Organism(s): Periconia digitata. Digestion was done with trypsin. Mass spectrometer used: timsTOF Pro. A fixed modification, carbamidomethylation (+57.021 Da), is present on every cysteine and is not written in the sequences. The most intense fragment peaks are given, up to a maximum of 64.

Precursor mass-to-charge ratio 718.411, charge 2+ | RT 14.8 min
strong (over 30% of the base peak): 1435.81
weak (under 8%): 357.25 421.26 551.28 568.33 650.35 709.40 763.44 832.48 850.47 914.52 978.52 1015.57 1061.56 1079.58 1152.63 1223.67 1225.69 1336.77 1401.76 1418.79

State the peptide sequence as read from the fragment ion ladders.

A precursor at m/z 718.411 with charge 2+ means a neutral mass of 1434.807 Da.

y ions, from the C-terminus, starting at water plus a proton (19.018):
y(n) 357.25: +338.23 = a gap of unknown composition
y(n) 914.52: +557.27 = a gap of unknown composition
y(n) 1015.57: +101.05 = T
y(n) 1152.63: +137.06 = H
y(n) 1223.67: +71.04 = A
y(n) 1336.77: +113.10 = L/I
How far from the last y ion to MH+? 99.04 = V

b series, N-terminal residue first, counted from a proton (1.007):
b(n) 421.26: +420.25 = a gap of unknown composition
b(n) 650.35: +229.09 = a gap consistent with Q + T
b(n) 763.44: +113.09 = L/I
b(n) 850.47: +87.03 = S
b(n) 978.52: +128.05 = Q
b(n) 1079.58: +101.06 = T
From the last b ion to the whole peptide (MH+ - H2O): 338.22 = a gap of unknown composition

Given the precursor mass, the b ion at 650.35 and the y ion at 914.52 break bonds that are 128.05 apart: Q

Result: VLAHTQLSQT[gap 338.23], incomplete where a mass is shown. Any L could be I.

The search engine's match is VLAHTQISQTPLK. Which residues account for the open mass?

Gap 338.23 -> PLK (338.232)
Total: 1434.819 Da calculated, 1434.807 Da from the precursor.

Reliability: confident
Fragment annotation:
| m/z | ion |
|---|---|
| 357.25 | y3 |
| 421.26 | b4 |
| 650.35 | b6 |
| 709.40 | precursor-18(2+) |
| 763.44 | b7 |
| 832.48 | b8-18 |
| 850.47 | b8 |
| 914.52 | y8 |
| 978.52 | b9 |
| 1015.57 | y9 |
| 1061.56 | b10-18 |
| 1079.58 | b10 |
| 1152.63 | y10 |
| 1223.67 | y11 |
| 1336.77 | y12 |
| 1435.81 | precursor |